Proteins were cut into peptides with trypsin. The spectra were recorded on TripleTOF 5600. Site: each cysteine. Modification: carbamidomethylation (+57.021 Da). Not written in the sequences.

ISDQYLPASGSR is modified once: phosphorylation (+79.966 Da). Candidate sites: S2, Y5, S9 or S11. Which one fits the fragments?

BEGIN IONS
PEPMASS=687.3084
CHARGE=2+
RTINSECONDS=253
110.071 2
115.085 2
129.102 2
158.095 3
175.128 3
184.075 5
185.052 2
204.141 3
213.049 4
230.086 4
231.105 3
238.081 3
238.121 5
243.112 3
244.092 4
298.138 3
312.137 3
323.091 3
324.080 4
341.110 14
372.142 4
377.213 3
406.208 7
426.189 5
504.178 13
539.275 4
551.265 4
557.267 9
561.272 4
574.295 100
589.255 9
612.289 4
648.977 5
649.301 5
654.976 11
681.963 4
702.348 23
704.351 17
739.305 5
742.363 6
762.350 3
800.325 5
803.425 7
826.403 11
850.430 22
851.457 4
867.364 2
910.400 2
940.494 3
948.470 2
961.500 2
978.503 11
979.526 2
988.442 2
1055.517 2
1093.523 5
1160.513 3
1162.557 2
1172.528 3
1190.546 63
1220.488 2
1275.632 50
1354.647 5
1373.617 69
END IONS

The modification resides on S2; written in full, IS(ph)DQYLPASGSR. y8 at 850.430, y9 at 978.503 and y10 at 1093.523 can be matched with the modification on S2, but not with it on Y5. The assignment to S2 agrees with y6 at 574.295, y8 at 850.430 and y9 at 978.503, while the assignment to S9 does not. The assignment to S2 agrees with y6 at 574.295, y8 at 850.430 and y9 at 978.503, while the assignment to S11 does not.

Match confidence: high
Peak assignments:
- y1-NH3, 158.10
- b3-H3PO4, 298.14
- y4, 406.21
- y6-NH3, 557.27
- y6, 574.30
- b5-H3PO4, 589.26
- b6-H3PO4, 702.35
- b6, 800.33
- y8, 850.43
- y9, 978.50
- y10, 1093.52
- y11-H3PO4, 1162.56
- precursor, 1373.62